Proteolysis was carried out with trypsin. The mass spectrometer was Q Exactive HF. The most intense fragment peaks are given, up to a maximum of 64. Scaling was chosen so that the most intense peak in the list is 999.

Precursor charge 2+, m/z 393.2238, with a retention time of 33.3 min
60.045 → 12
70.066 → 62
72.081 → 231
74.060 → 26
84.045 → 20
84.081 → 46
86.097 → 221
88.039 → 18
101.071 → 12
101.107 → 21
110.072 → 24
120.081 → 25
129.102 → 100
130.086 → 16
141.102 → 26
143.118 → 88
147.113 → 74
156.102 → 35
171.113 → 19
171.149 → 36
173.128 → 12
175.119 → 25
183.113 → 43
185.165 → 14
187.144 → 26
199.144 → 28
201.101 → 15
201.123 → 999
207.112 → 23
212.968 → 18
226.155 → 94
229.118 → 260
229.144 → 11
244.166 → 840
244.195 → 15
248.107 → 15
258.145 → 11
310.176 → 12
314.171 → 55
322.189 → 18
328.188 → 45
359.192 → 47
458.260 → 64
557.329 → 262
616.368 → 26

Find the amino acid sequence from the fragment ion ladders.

Precursor record: m/z 393.2238 | charge 2+ | neutral mass 784.433 Da.

The y ions, taken from the C-terminus, build up from water plus a proton (19.018):
y1 147.113: +128.095 = K
y2 244.166: +97.053 = P
y3 359.192: +115.026 = D
y4 458.260: +99.068 = V
y5 557.329: +99.069 = V
MH+ - last y ion: 228.11 = possibly D + L/I, or E + V, or M + P (order not shown)

b-ion ladder, read starting at the N-terminus, from a single proton (1.007):
b2 229.118: +228.111 = possibly D + L/I, or E + V, or M + P (order not shown)
b3 328.188: +99.070 = V

Putting the steps together: [228.111]VVDPK. This is not a full sequence.

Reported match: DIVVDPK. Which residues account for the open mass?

228.111: DI, 228.111 by calculation
Peptide mass: 784.433 Da (calculated).

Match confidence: 99%
Ions assigned: a2 at 201.123 | y2 at 244.166 | y5 at 557.329 | b2 at 229.118 | imm. V at 72.081 | imm. L/I at 86.097 | y1-H2O at 129.102 | y2-H2O at 226.155 | y1 at 147.113 | y4 at 458.260 | imm. P at 70.066 | VVD internal at 314.171 | y3 at 359.192 | imm. K-NH3 at 84.081 | b3 at 328.188 | VV-CO internal at 171.149 | VV internal at 199.144 | imm. K at 101.107 | a1 at 88.039 | y1-NH3 at 130.086 | b3-H2O at 310.176